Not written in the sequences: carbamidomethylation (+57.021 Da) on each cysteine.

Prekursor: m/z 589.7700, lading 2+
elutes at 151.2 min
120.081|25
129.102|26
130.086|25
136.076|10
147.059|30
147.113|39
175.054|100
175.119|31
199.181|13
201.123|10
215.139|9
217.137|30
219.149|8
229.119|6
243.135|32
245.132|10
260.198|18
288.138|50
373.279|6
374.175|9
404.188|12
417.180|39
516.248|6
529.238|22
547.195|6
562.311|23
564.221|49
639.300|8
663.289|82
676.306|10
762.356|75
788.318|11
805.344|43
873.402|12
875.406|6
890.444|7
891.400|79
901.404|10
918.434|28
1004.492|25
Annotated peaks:
| m/z | ion |
|---|---|
| 175.119 | y1+ +R |
| 404.188 | y3+ +ND |
| 564.221 | y4+ +C |
| 663.289 | y5+ +V |
| 762.356 | y6+ +V |
| 891.400 | y7+ +E |
| 1004.492 | y8+ +I |
| 175.054 | b1+ +(+43.01)-M |
| 288.138 | b2+ +I |
| 417.180 | b3+ +E |
| 516.248 | b4+ +V |
| 547.195 | y4-NH3+ |
| 147.059 | a1+ |
| 201.123 | internal EV-CO |
| 215.139 | internal IE-CO |
| 229.119 | internal EV |
| 243.135 | internal IE |
ID: (+43.01)-MIEVVCNDR
Conf.: 99%
Modified residues: carbamylation on the N-terminus
Formula: C46H79N15O17S2
Error: +2.9 ppm
Protein match: Ubiquitin-like protein 5 (UBL5, Q9BZL1)
Position in protein: 1-9
Order taken from the database: N7-D8

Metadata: Biological source: Homo sapiens. Sample details: strain: HEK293T; material: cells; method: Q Exactive, data-dependent MS/MS. The peptides result from digestion with trypsin. Spectra were acquired by HCD fragmentation.